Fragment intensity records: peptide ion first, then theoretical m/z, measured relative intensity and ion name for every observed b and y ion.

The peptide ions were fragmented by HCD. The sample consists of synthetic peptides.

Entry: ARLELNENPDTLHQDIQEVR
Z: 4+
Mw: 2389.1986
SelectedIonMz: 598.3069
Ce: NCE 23
masses: [175.119, 266.148, 274.187, 349.203, 403.230, 413.725, 470.272, 470.746, 484.248, 512.762, 522.262, 531.289, 583.356, 619.828, 644.373, 677.341, 697.399, 725.868, 759.400, 782.889, 826.442, 847.411, 887.458, 940.485, 1024.517]
heights: [192, 102, 99, 437, 231, 942, 1053, 620, 3396, 280, 886, 566, 1385, 632, 96, 729, 1771, 9999, 334, 2624, 1638, 670, 273, 1041, 84]
assignment: ["y1", "y4(2+)", "y2", "b6(2+)", "y3", "b7(2+)", "b4", "b8(2+)", "y12(3+)", "y8(2+)", "y13(3+)", "y4", "b5", "y10(2+)", "y5", "y11(2+)", "b6", "y12(2+)", "y6", "y13(2+)", "b7", "y14(2+)", "y7", "b8", "y8"]

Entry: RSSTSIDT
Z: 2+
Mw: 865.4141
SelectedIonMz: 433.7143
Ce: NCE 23
masses: [120.066, 235.092, 244.140, 432.220, 519.252, 632.336, 747.363]
heights: [4223, 3667, 257, 906, 5629, 9999, 7231]
assignment: ["y1", "y2", "b2", "b4", "b5", "b6", "b7"]

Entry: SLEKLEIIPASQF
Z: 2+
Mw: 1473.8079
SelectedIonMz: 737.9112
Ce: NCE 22
masses: [166.086, 201.123, 294.145, 330.166, 381.177, 452.214, 458.261, 463.781, 512.308, 547.826, 549.267, 571.345, 591.342, 637.853, 655.372, 662.351, 700.388, 775.435, 813.472, 904.477, 926.556, 1017.562, 1023.608, 1094.646, 1145.656, 1181.678, 1274.699, 1309.736]
heights: [167, 174, 738, 109, 655, 98, 117, 72, 291, 312, 9999, 384, 159, 85, 253, 1512, 554, 125, 2037, 63, 9189, 39, 117, 731, 75, 518, 103, 74]
assignment: ["y1", "b2", "y2", "b3", "y3", "y4", "b4", "b8(2+)", "b9(2+)", "b10(2+)", "y5", "b5", "b11(2+)", "y11(2+)", "b12(2+)", "y6", "b6", "y7", "b7", "y8", "b8", "y9", "b9", "b10", "y10", "b11", "y11", "b12"]

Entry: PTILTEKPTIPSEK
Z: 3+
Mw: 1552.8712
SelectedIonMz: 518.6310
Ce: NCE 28
masses: [147.113, 199.108, 230.624, 276.155, 312.192, 363.187, 386.216, 392.234, 425.276, 440.761, 450.263, 460.240, 491.284, 514.785, 526.324, 547.826, 565.309, 573.324, 596.353, 621.851, 655.366, 674.372, 678.393, 728.917, 771.425, 783.461, 899.520, 981.562, 1028.562, 1094.646, 1129.610, 1242.694]
heights: [1348, 4741, 185, 352, 2746, 382, 8134, 256, 1461, 304, 1031, 6928, 213, 333, 801, 348, 3940, 1061, 129, 7192, 1643, 1344, 9999, 9799, 9638, 1385, 762, 244, 395, 421, 862, 323]
assignment: ["y1", "b2", "y4(2+)", "y2", "b3", "y3", "y7(2+)", "b7(2+)", "b4", "b8(2+)", "y8(2+)", "y4", "b9(2+)", "y9(2+)", "b5", "b10(2+)", "y10(2+)", "y5", "b11(2+)", "y11(2+)", "b6", "y6", "y12(2+)", "y13(2+)", "y7", "b7", "y8", "b9", "y9", "b10", "y10", "y11"]

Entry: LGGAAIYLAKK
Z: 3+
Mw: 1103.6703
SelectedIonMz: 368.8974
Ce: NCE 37
masses: [147.113, 171.113, 173.626, 228.134, 230.168, 275.208, 299.171, 311.700, 346.245, 368.242, 370.208, 403.760, 439.279, 459.329, 467.790, 483.293, 622.392, 735.476, 806.513, 877.551]
heights: [5776, 2500, 49, 3940, 180, 9999, 2878, 393, 9560, 465, 2946, 136, 153, 5331, 34, 138, 5048, 1349, 759, 76]
assignment: ["y1", "b2", "y3(2+)", "b3", "y4(2+)", "y2", "b4", "y5(2+)", "y3", "y6(2+)", "b5", "y7(2+)", "y8(2+)", "y4", "y9(2+)", "b6", "y5", "y6", "y7", "y8"]

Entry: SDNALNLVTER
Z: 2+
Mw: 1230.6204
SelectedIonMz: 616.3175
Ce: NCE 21
masses: [175.119, 203.066, 304.162, 317.109, 366.206, 388.146, 405.209, 422.748, 458.267, 501.230, 504.278, 515.288, 572.801, 615.273, 617.362, 728.357, 731.405, 827.426, 844.489, 915.526, 928.473, 1029.569, 1057.516, 1144.596]
heights: [834, 1161, 1068, 2597, 17, 6513, 7177, 121, 80, 3625, 5766, 3025, 355, 990, 3698, 1272, 9999, 1155, 6279, 2012, 145, 774, 121, 28]
assignment: ["y1", "b2", "y2", "b3", "y6(2+)", "b4", "y3", "y7(2+)", "y8(2+)", "b5", "y4", "y9(2+)", "y10(2+)", "b6", "y5", "b7", "y6", "b8", "y7", "y8", "b9", "y9", "b10", "y10"]

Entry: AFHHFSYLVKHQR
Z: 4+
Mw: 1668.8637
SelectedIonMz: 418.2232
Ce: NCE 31
masses: [175.119, 219.113, 220.622, 284.669, 303.178, 334.204, 356.172, 390.746, 438.907, 440.236, 445.701, 472.277, 484.593, 493.231, 502.243, 515.793, 533.616, 551.777, 568.331, 589.327, 640.299, 657.857, 667.400, 727.331, 780.484, 890.394, 943.547, 1003.478, 1030.579, 1177.648]
heights: [4943, 898, 3857, 1525, 3449, 1528, 1750, 2142, 1883, 9999, 213, 1977, 4848, 1343, 247, 2474, 580, 303, 7607, 2895, 281, 3918, 4296, 518, 1188, 323, 399, 327, 1577, 671]
assignment: ["y1", "b2", "y3(2+)", "y4(2+)", "y2", "y5(2+)", "b3", "y6(2+)", "y10(3+)", "y3", "b7(2+)", "y7(2+)", "y11(3+)", "b4", "b8(2+)", "y8(2+)", "y12(3+)", "b9(2+)", "y4", "y9(2+)", "b5", "y10(2+)", "y5", "b6", "y6", "b7", "y7", "b8", "y8", "y9"]

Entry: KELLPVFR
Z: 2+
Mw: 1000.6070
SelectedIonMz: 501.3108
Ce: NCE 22
masses: [175.119, 258.145, 259.658, 322.187, 371.229, 421.256, 484.313, 518.309, 631.393, 680.434, 744.477, 827.503, 873.519]
heights: [419, 1135, 162, 105, 1103, 135, 3247, 7695, 2452, 187, 6865, 321, 9999]
assignment: ["y1", "b2", "y4(2+)", "y2", "b3", "y3", "b4", "y4", "y5", "b6", "y6", "b7", "y7"]

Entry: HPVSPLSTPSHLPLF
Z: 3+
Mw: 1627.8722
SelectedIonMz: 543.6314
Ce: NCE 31
masses: [166.086, 235.119, 259.640, 279.170, 316.182, 334.187, 376.223, 405.729, 421.219, 489.307, 502.264, 518.272, 570.793, 604.837, 626.366, 627.336, 631.356, 675.862, 718.388, 732.404, 810.451, 819.436, 911.499, 998.531, 1003.521, 1140.580, 1253.664]
heights: [9999, 3208, 1500, 1200, 1295, 796, 1537, 1561, 6464, 533, 341, 1053, 4272, 381, 458, 4240, 3020, 932, 1326, 1102, 4206, 975, 402, 818, 505, 372, 413]
assignment: ["y1", "b2", "b5(2+)", "y2", "b6(2+)", "b3", "y3", "y7(2+)", "b4", "y4", "b10(2+)", "b5", "b11(2+)", "y11(2+)", "y5", "b12(2+)", "b6", "b13(2+)", "b7", "b14(2+)", "y7", "b8", "y8", "y9", "b10", "b11", "b12"]

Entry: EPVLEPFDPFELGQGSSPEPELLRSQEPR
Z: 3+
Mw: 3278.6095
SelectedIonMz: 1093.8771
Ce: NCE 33
masses: [175.119, 227.103, 272.172, 326.171, 401.214, 439.255, 443.249, 499.791, 529.273, 568.298, 612.838, 616.305, 725.886, 769.402, 812.918, 841.429, 905.458, 927.446, 933.969, 990.511, 998.574, 1055.032, 1128.566, 1177.093, 1224.670, 1234.606, 1308.141, 1356.667, 1421.188, 1450.765, 1477.730, 1527.264]
heights: [239, 370, 2259, 508, 56, 830, 48, 99, 62, 667, 500, 294, 364, 211, 124, 590, 444, 91, 1208, 1155, 189, 371, 180, 9999, 568, 690, 300, 5683, 696, 91, 583, 105]
assignment: ["y1", "b2", "y2", "b3", "y3", "b4", "y7(2+)", "y8(2+)", "y4", "b5", "y10(2+)", "y5", "y12(2+)", "y13(2+)", "y14(2+)", "y15(2+)", "y16(2+)", "b8", "y17(2+)", "y18(2+)", "y8", "y19(2+)", "y20(2+)", "y21(2+)", "y10", "y22(2+)", "y23(2+)", "y24(2+)", "y25(2+)", "y12", "y26(2+)", "y27(2+)"]

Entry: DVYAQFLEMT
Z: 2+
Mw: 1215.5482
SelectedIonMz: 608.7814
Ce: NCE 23
masses: [120.066, 215.103, 251.106, 378.166, 380.149, 449.203, 493.233, 577.262, 640.301, 724.330, 768.360, 837.414, 839.397, 966.457, 1002.460, 1097.497]
heights: [8461, 5253, 9032, 3352, 2379, 2481, 2524, 2231, 1875, 2961, 679, 3359, 715, 9999, 1617, 2345]
assignment: ["y1", "b2", "y2", "b3", "y3", "b4", "y4", "b5", "y5", "b6", "y6", "b7", "y7", "b8", "y8", "b9"]

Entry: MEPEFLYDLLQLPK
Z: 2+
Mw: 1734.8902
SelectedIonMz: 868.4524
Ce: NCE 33
masses: [147.113, 244.166, 261.090, 357.250, 485.308, 598.392, 711.476, 738.411, 826.503, 989.567, 1102.651, 1249.719, 1475.814]
heights: [3698, 8783, 3220, 2448, 1609, 1446, 3022, 3576, 5761, 9999, 3796, 2805, 1365]
assignment: ["y1", "y2", "b2", "y3", "y4", "y5", "y6", "y12(2+)", "y7", "y8", "y9", "y10", "y12"]